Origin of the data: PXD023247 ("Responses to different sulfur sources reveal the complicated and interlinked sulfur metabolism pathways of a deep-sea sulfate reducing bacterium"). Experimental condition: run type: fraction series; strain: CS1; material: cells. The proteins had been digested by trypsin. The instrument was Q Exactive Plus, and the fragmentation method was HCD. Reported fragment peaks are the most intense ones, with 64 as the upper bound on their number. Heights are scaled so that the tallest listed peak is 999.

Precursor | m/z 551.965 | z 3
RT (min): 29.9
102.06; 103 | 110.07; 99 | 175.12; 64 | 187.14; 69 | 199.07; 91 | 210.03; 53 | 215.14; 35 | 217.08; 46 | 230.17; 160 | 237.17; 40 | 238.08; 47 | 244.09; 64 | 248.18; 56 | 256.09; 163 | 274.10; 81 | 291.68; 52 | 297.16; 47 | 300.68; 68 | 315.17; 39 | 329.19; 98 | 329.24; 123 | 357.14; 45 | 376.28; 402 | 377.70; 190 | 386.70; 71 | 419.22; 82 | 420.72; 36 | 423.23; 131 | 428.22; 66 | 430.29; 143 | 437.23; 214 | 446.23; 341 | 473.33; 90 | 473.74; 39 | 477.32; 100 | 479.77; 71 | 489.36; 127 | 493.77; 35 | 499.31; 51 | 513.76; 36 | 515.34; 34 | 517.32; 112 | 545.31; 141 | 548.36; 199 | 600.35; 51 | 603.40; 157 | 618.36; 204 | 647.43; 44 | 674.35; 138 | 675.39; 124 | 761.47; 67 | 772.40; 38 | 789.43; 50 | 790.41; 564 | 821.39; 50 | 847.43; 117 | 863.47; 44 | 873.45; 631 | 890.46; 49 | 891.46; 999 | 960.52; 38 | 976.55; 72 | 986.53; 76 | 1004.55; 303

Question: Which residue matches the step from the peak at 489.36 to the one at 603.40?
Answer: The observed gap, 114.04, agrees with the residue mass of asparagine (N), 114.04.

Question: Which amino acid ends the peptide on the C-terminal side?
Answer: That is lysine (K).

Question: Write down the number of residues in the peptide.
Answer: Peptide length = 10 residues.

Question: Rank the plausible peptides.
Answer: (+229.16)-SIDEM(+15.99)TENLK(+229.16) - almost certain

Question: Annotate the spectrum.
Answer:
376.28	y1
489.36	y2
603.40	y3
430.29	b2
545.31	b3
674.35	b4
821.39	b5
517.32	a3
102.06	immonium E
230.17	cleaved tag

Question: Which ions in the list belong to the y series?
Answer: y1, y2 and y3.

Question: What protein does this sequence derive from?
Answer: Uncharacterized protein (E8L03_09015, A0ABX6NEM5), residues 130 to 139; number of other genes with the same peptide: 1.

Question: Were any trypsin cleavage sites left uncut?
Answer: No missed cleavages.